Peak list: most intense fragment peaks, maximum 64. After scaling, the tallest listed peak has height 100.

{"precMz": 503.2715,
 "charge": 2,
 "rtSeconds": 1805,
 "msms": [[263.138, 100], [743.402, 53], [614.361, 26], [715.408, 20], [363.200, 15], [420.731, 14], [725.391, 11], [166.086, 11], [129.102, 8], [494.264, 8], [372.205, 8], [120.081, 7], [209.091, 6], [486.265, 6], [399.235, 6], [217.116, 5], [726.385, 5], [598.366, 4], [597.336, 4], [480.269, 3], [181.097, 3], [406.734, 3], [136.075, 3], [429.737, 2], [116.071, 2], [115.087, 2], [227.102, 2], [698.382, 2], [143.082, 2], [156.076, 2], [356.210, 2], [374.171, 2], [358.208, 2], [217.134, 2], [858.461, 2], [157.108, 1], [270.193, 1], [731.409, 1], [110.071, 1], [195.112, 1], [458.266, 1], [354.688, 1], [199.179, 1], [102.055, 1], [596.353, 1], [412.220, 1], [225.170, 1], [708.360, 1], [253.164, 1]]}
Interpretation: RLESKEPF - 99%
Matched intensity: 83%; Bond coverage: 6 of 7; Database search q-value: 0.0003; Species: Homo sapiens; Measured neutral mass: 1004.528 Da; Stretches of unproven order: R1-L2
Explained peaks: 102.06 imm. E, 120.08 imm. F, 166.09 y1, 209.09 int EP-18, 227.10 int EP, 253.16 b2-17, 263.14 y2, 270.19 b2, 363.20 b6-18(2+), 372.21 b6(2+), 374.17 y3-18, 399.24 b3, 412.22 b7-17(2+), 420.73 b7(2+), 486.27 b4, 494.26 p-18(2+), 596.35 b5-18, 597.34 b5-17, 614.36 b5, 715.41 a6, 725.39 b6-18, 743.40 b6

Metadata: Sample: Homo sapiens. The sample: material: prefrontal cortex, sarkosyl-insoluble filament extract; clinical group: FTLD-TDP type C; extract: sarkosyl-insoluble, chymotrypsin digest; fraction: 1. Peptides were produced with chymotrypsin as the protease. Which instrument and fragmentation? Q Exactive Plus and HCD.